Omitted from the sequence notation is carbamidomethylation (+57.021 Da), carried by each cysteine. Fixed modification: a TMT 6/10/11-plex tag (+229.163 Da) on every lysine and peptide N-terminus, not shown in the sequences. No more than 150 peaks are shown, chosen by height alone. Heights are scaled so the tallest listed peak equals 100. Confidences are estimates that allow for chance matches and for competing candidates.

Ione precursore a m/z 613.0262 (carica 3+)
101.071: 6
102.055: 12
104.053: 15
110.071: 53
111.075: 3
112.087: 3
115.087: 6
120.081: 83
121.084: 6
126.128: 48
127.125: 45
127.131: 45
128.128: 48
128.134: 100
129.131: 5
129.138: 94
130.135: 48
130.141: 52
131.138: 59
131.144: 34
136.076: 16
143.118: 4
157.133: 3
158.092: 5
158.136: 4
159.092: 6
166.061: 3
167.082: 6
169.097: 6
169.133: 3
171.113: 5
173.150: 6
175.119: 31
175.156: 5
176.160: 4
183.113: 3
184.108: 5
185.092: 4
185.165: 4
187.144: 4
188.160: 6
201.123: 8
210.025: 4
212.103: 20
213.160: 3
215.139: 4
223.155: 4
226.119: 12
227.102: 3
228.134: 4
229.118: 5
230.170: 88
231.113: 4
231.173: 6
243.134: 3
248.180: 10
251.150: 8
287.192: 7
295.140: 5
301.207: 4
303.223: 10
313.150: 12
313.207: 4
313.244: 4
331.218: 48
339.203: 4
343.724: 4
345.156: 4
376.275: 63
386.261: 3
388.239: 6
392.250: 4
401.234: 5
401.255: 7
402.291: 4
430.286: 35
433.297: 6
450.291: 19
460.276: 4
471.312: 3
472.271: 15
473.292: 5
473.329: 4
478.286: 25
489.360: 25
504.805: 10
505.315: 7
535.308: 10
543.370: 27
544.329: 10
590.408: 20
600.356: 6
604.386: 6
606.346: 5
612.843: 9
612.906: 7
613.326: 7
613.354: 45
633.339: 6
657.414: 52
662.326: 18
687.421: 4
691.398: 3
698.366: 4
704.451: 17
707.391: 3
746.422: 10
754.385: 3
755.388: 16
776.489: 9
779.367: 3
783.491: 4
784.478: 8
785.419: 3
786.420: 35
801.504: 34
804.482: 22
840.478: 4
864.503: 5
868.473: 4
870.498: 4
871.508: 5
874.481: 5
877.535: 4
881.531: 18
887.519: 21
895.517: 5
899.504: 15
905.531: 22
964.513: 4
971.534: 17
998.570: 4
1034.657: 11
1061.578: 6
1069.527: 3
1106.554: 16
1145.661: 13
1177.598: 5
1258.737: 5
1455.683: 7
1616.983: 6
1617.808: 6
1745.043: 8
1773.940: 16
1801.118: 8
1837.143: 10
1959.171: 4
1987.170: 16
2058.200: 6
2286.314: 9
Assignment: TVINFTMPNTIK
How sure: 99%
Mods: only the fixed ones
Chemical formula: C78[13C]8H143N17[15N]2O22S
Error: -0.9 ppm
Explained intensity: 58%
Bonds covered: 11 of 11
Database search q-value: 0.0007
From protein: Probable ATP-dependent RNA helicase DDX27 (DDX27, Q96GQ7)
Protein's organism: Homo sapiens
Peak labels: [(376.275, "y1"), (489.360, "y2"), (590.408, "y3"), (704.451, "y4"), (801.504, "y5"), (401.255, "y5++"), (331.218, "b1"), (430.286, "b2"), (543.370, "b3"), (657.414, "b4"), (804.482, "b5"), (905.531, "b6"), (287.192, "y3-NH3++"), (687.421, "y4-NH3"), (343.724, "y4-H2O++"), (783.491, "y5-H2O"), (784.478, "y5-NH3"), (392.250, "y5-H2O++"), (887.519, "b6-H2O"), (303.223, "a1"), (402.291, "a2"), (776.489, "a5"), (877.535, "a6"), (295.140, "internal-PNT-H2O"), (313.150, "internal-PNT"), (104.053, "immonium M"), (120.081, "immonium F"), (230.170, "cleaved tag"), (126.128, "reporter"), (127.125, "reporter"), (127.131, "reporter"), (128.128, "reporter"), (128.134, "reporter"), (129.131, "reporter"), (129.138, "reporter"), (130.135, "reporter"), (130.141, "reporter"), (131.138, "reporter"), (131.144, "reporter"), (121.084, "immonium F iso1"), (231.173, "cleaved tag iso1")]

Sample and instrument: The sample derives from Homo sapiens. Biopsies lysed in 8 M urea, homogenized, reduced/alkylated, trypsin digested, TMT-11plex labelled and pooled; offline reverse-phase fractionation (discovery cohort); TiO2 phosphopeptide enrichment; Easy nLC 1200 nanoflow LC on Q Exactive HF-X, HCD; MaxQuant search. Proteins were cut into peptides with trypsin. The data come from Q Exactive HF-X. Processing: isotope clusters collapsed and converted to charge 1; other peaks left as measured.